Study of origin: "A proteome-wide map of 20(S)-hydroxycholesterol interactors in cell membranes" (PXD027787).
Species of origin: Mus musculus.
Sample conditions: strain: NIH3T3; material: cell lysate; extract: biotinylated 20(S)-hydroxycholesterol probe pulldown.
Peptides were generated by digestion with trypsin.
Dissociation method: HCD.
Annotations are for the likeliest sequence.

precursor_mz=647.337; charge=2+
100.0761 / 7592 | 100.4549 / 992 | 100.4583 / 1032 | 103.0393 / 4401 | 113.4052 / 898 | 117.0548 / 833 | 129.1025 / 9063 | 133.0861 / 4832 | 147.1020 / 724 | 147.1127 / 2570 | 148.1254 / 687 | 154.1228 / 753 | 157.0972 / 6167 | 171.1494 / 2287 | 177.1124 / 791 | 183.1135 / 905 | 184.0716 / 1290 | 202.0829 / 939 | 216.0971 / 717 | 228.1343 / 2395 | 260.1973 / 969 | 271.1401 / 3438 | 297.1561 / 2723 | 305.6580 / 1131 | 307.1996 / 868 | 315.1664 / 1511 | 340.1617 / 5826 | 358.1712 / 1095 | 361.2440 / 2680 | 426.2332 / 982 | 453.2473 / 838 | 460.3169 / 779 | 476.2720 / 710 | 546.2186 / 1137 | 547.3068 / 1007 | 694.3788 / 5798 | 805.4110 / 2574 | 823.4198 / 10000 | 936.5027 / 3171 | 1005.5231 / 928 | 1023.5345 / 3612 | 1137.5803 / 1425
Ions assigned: y1+ at 147.1127, y2+ at 260.1973, y3+ at 361.2440, y4+ at 476.2720, y5+ at 547.3068, y6+ at 694.3788, y7+ at 823.4198, y8+ at 936.5027, y9+ at 1023.5345, y10+ at 1137.5803, b1+ at 157.0972, b2+ at 271.1401, b3+ at 358.1712, y7-H2O+ at 805.4110, y9-H2O+ at 1005.5231, b3-H2O+ at 340.1617, b4-H2O+ at 453.2473, a1+ at 129.1025, int NS-H2O at 184.0716, int NS at 202.0829, int NSI-H2O at 297.1561, int NSI at 315.1664
Interpretation: [Carbamyl]-LNSIEFADTIK (confidence 0.90)
Calculated mass: 1292.6612 Da; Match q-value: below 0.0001; Taxon: Mus musculus; Residues the ladder does not order: none